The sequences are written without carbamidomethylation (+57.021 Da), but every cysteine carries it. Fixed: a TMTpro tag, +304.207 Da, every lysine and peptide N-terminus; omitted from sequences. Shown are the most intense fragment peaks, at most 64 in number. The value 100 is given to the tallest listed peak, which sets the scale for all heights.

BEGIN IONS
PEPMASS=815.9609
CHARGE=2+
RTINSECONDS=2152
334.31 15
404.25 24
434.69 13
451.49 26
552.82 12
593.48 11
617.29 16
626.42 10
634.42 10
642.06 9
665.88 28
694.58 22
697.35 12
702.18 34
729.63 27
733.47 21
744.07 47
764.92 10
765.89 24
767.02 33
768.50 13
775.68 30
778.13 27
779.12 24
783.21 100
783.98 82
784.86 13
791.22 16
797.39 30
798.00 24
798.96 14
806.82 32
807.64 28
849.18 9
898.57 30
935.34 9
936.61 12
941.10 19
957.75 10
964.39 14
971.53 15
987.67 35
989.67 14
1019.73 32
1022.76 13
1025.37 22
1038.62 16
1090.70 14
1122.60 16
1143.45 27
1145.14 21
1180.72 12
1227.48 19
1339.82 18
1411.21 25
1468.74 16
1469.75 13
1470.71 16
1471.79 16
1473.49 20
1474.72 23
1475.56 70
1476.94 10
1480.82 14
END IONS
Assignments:
404.25: b1
451.49: y1
634.42: b3
733.47: b4
783.21: y5
806.82: prec-18^2+
898.57: y6
935.34: b6
1180.72: b9
1227.48: y9
Best candidate: VTEVDSSTGK
Assignment confidence: 99%
Formula: C57[13C]14H121N13[15N]4O25
Calculated monoisotopic mass: 1629.9071 Da
Backbone bonds with an ion: 6 of 9
Source protein: Nuclear transcription factor, X-box binding-like 1 (Nfxl1, E9Q8I7)
Species: Mus musculus
Observed mass: 1629.907 Da
Order not shown by the fragments: T2-E3, S7-G9

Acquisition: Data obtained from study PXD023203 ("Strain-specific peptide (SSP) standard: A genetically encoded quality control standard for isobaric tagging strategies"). Sample organism: Mus musculus. Conditions of this sample: material: liver; mixed channels: liver from 8 mouse strains (129S1/SvImJ, A/J, C57BL/6J, CAST/EiJ, NOD/ShiLtJ, NZO/HlLtJ, PWK/PhJ, WSB/EiJ). Cleaved with trypsin. The measurements used Orbitrap Eclipse as the mass spectrometer and CID for fragmentation. Fragment masses are of low resolution, good to about 0.5 m/z.